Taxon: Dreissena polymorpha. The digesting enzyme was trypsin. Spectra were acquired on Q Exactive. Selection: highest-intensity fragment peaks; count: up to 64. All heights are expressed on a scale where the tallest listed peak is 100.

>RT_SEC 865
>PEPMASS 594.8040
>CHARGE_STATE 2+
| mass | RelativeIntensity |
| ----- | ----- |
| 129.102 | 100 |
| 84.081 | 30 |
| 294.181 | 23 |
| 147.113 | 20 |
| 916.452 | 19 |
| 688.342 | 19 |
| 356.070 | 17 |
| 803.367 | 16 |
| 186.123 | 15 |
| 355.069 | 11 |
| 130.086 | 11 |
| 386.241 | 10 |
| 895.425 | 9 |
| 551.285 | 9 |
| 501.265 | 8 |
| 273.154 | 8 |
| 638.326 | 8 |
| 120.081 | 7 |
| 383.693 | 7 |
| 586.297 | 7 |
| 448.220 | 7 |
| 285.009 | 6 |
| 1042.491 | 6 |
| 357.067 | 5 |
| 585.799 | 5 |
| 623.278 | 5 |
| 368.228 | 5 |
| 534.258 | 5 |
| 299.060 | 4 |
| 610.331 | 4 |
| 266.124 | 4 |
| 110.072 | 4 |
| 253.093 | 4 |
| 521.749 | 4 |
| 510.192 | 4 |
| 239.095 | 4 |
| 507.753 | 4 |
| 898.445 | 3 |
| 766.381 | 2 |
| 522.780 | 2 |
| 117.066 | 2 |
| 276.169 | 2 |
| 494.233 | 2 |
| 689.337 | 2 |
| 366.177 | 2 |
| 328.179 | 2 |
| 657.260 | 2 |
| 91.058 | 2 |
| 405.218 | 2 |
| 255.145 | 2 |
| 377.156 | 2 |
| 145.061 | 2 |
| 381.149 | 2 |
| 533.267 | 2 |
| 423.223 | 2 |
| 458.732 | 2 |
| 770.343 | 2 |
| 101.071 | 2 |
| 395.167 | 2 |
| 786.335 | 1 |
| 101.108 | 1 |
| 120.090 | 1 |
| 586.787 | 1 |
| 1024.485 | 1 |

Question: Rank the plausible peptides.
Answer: SGKLDHQEFK
Conf.: 99%

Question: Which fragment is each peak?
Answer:
- 84.081: imm(K-NH3)
- 101.071: imm(Q)
- 101.108: imm(K)
- 110.072: imm(H)
- 117.066: a2
- 120.081: imm(F)
- 129.102: y1-H2O
- 130.086: y1-NH3
- 145.061: b2
- 147.113: y1
- 186.123: internal GK
- 253.093: internal DH
- 255.145: b3-H2O
- 266.124: internal HQ
- 273.154: b3
- 276.169: y2-H2O
- 294.181: y2
- 366.177: internal LDH
- 368.228: b4-H2O
- 377.156: internal HQE-H2O
- 381.149: internal DHQ
- 383.693: b7++
- 386.241: b4
- 395.167: internal HQE
- 405.218: y3-H2O
- 423.223: y3
- 448.220: b8++
- 458.732: y7++
- 494.233: internal LDHQ
- 501.265: b5
- 510.192: internal DHQE
- 521.749: b9++
- 522.780: y8++
- 533.267: y4-H2O
- 534.258: y4-NH3
- 551.285: y4
- 585.799: parent-H2O++
- 586.297: parent-NH3++
- 610.331: a6
- 638.326: b6
- 688.342: y5
- 766.381: b7
- 786.335: y6-NH3
- 803.367: y6
- 895.425: b8
- 898.445: y7-H2O
- 916.452: y7
- 1024.485: b9-H2O
- 1042.491: b9